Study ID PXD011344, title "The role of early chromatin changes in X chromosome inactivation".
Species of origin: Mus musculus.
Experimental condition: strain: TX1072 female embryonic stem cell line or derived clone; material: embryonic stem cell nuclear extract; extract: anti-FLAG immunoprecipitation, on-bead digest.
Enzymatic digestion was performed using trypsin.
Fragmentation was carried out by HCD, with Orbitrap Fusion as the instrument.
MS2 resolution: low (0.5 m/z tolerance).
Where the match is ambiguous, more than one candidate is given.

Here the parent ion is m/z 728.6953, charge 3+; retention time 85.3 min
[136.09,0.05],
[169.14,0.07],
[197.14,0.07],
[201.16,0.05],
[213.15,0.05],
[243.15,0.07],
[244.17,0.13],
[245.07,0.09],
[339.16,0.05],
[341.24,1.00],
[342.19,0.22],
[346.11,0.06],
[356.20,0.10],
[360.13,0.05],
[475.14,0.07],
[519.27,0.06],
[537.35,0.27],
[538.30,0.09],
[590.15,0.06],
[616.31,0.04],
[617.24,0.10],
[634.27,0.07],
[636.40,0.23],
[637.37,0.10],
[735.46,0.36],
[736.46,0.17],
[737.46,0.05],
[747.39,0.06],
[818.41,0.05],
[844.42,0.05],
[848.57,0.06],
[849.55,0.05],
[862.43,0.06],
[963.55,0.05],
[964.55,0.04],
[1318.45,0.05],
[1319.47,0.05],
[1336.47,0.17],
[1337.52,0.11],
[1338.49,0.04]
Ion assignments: {"y2 +PK": 244.17, "y3 +P": 341.24, "y5 +PV": 537.35, "y6 +V": 636.40, "y7 +V": 735.46, "y8 +I": 848.57, "y9 +D": 963.55, "b2 +QN": 243.15, "b3 +L": 356.20, "b4 +Y": 519.27, "b5 +D": 634.27, "b6 +L": 747.39, "b7 +D": 862.43, "b11": 1336.47, "b3-NH3": 339.16, "b5-H2O": 616.31, "b5-NH3": 617.24, "b7-H2O": 844.42, "b11-H2O": 1318.45, "b11-NH3": 1319.47, "immonium Y": 136.09, "y5 isotope": 538.30, "y6 isotope": 637.37, "y7 isotope": 736.46, "b11 isotope": 1337.52}
Top hit: QNLYDLDEDDDIVVPVPPK
Confidence: very strong
Alternatives: n/a
Mods: none | Calculated mass: 2183.0634 Da | Share of listed intensity explained: 78% | Protein match: Polymerase delta-interacting protein 3 (Poldip3, Q8BG81) | Organism: Mus musculus | Measured neutral mass: 2183.064 Da